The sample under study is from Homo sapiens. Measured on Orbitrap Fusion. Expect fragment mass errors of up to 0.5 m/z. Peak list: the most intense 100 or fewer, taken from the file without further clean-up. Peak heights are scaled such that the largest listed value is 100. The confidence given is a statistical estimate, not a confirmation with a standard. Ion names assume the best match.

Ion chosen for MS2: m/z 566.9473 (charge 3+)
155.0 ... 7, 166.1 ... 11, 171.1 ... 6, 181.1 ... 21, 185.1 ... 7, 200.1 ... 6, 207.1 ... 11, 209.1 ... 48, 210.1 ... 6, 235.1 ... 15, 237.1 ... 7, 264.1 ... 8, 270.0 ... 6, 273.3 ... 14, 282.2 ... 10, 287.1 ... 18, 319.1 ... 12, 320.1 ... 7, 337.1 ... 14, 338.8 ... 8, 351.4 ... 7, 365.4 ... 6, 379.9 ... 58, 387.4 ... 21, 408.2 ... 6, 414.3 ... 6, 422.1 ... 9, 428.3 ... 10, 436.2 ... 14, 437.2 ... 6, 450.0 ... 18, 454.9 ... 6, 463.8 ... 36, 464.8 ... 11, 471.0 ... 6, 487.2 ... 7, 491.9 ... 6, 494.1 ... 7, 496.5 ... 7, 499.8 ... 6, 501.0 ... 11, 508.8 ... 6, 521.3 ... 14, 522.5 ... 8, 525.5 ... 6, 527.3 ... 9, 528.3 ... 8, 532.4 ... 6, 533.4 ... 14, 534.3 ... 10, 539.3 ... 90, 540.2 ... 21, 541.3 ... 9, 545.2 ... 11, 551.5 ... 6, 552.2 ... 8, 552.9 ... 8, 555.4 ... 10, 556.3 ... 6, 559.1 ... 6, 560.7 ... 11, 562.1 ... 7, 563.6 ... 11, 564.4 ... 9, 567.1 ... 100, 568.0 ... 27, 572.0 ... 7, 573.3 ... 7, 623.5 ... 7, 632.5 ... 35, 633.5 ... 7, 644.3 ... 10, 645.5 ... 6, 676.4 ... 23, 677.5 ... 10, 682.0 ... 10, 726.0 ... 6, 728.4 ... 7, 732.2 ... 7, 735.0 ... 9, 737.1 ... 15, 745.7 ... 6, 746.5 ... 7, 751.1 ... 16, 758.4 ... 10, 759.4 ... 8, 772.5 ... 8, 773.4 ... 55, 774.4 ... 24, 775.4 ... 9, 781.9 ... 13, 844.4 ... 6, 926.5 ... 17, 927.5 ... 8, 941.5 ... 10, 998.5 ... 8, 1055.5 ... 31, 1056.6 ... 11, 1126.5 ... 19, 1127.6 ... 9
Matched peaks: 185.1 y1 +R[+10.0083], 282.2 y2 +P, 539.3 y4 +PC[+57.0215], 676.4 y5 +H, 338.8 y5²⁺, 773.4 y6 +P, 387.4 y6²⁺, 844.4 y7 +A, 941.5 y8 +P, 998.5 y9 +G, 499.8 y9²⁺, 1055.5 y10 +G, 1126.5 y11 +A, 632.5 y12²⁺ +H, 682.0 y13²⁺ +V, 209.1 b2 +HA, 337.1 b3 +Q, 436.2 b4 +V, 573.3 b5 +H, 287.1 b5²⁺, 644.3 b6 +A, 758.4 b8 +GG, 379.9 b8²⁺, 428.3 b9²⁺ +P, 926.5 b10 +A, 463.8 b10²⁺, 319.1 b3-H2O, 181.1 a2, 521.3 y4-H2O or y15³⁺, 540.2 y4+i, 645.5 b6+i, 677.5 y5+i, 774.4 y6+i, 927.5 b10+i, 1056.6 y10+i, 1127.6 y11+i
ID: HAQVHAGGPAPHPC[+57.0215]PR[+10.0083]
Probability: 99%
Runners-up: none close
Calculated monoisotopic mass: 1697.8196 Da
Share of listed intensity explained: 53%
Bond coverage: 13 of 15
Protein's organism: Homo sapiens
Stretches of unproven order: H1-A2, P13-C14